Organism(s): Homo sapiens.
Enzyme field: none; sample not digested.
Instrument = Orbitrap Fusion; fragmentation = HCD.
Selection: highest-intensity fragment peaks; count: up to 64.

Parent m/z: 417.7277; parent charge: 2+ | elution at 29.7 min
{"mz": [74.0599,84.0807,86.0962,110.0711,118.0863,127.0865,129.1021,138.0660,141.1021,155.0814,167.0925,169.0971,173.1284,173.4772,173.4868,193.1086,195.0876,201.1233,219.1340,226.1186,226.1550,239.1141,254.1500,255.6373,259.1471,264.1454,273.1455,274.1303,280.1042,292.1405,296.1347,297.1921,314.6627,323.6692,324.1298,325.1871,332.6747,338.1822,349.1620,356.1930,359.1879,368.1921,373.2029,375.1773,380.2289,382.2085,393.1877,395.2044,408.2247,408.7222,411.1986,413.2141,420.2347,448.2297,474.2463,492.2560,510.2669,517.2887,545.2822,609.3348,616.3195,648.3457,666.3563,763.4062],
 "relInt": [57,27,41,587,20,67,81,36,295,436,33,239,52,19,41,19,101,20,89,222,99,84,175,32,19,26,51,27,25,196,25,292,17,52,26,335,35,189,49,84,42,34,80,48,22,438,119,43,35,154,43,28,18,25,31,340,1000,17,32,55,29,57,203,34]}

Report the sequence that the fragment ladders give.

Precursor m/z 417.7277, charge 2+, neutral mass 833.441 Da.

y ladder as read from the C-terminus, with water plus a proton (19.018) as the base:
y1 118.0863: +99.0685 = V
y2 219.1340: +101.0477 = T
y3 356.1930: +137.0590 = H
y4 413.2141: +57.0211 = G
y5 510.2669: +97.0528 = P
y6 609.3348: +99.0679 = V
y7 666.3563: +57.0215 = G
y8 763.4062: +97.0499 = P
Interval from the last y ion to the full peptide (MH+): 71.04 = A

b series, N-terminal residue first, counted from a proton (1.007):
b2 169.0971: +168.0898 = perhaps A + P (order unknown)
b3 226.1186: +57.0215 = G
b4 325.1871: +99.0685 = V
b 616.3195: +291.1324 = perhaps Q + Y (order unknown)
From the end of the b ladder to the whole peptide (MH+, less water): 200.12 = perhaps L/I + S, or T + V (order unknown)

It matches APGVPGHTV, which is 833.440 Da by calculation.

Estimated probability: 0.99
Ions assigned: {"y1+": 118.09, "y2+": 219.13, "y3+": 356.19, "y4+": 413.21, "y5+": 510.27, "y5++": 255.64, "y6+": 609.33, "y7+": 666.36, "y8+": 763.41, "y8++": 382.21, "b2+": 169.10, "b3+": 226.12, "b4+": 325.19, "b7+": 616.32, "b8++": 359.19, "y2-H2O+": 201.12, "y3-H2O+": 338.18, "y4-H2O+": 395.20, "y5-H2O+": 492.26, "y7-H2O+": 648.35, "y8-H2O++": 373.20, "a2+": 141.10, "a4+": 297.19, "prec-H2O++": 408.72, "int(PG-CO)": 127.09, "int(PG)": 155.08, "int(GH-CO)": 167.09, "int(GH)": 195.09, "int(HT)": 239.11, "int(PGV)": 254.15, "int(PGH)": 292.14, "int(GHT)": 296.13, "int(PGHT)": 393.19, "int(PGVPG)": 408.22, "int(PGVPGH)": 545.28, "Imm-T": 74.06, "Imm-H": 110.07}